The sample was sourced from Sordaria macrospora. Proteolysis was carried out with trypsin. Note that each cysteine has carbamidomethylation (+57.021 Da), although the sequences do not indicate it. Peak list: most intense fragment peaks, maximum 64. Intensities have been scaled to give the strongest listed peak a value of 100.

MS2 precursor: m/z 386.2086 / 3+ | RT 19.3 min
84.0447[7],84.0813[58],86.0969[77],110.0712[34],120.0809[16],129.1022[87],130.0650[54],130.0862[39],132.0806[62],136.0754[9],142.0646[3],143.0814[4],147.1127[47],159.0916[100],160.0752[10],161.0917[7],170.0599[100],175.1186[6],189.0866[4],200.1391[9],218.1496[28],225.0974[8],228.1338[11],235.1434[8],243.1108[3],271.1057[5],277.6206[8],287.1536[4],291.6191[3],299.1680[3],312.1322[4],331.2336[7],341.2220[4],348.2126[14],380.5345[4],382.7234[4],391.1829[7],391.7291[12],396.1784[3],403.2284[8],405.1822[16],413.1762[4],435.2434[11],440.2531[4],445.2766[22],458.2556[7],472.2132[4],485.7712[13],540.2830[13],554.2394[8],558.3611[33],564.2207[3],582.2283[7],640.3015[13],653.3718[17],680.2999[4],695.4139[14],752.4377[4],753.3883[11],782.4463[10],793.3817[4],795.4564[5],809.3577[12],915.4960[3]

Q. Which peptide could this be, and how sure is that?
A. WTSSHLNLAK (confidence 0.99)

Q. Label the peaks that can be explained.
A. 159.0916 [imm. W] | 129.1022 [y1-H2O] | 86.0969 [imm. L/I] | 84.0813 [imm. K-NH3] | 147.1127 [y1] | 130.0862 [y1-NH3] | 110.0712 [imm. H] | 558.3611 [y5] | 218.1496 [y2] | 445.2766 [y4] | 405.1822 [b7-NH3++] | 348.2126 [y6++] | 695.4139 [y6] | 485.7712 [y9++] | 391.7291 [y7++] | 809.3577 [b7-NH3] | 435.2434 [y8++] | 228.1338 [int. LN] | 782.4463 [y7] | 200.1391 [y2-H2O] | 225.0974 [int. SH] | 161.0917 [int. TS-CO] | 331.2336 [y3] | 312.1322 [int. SSH] | 382.7234 [y7-H2O++] | 189.0866 [int. TS] | 380.5345 [p-NH3+++] | 413.1762 [int. TSSH]

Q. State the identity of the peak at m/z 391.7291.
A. For m/z 391.7291, the assignment is y7++: the last 7 residues (SHLNLAK), charge 2+.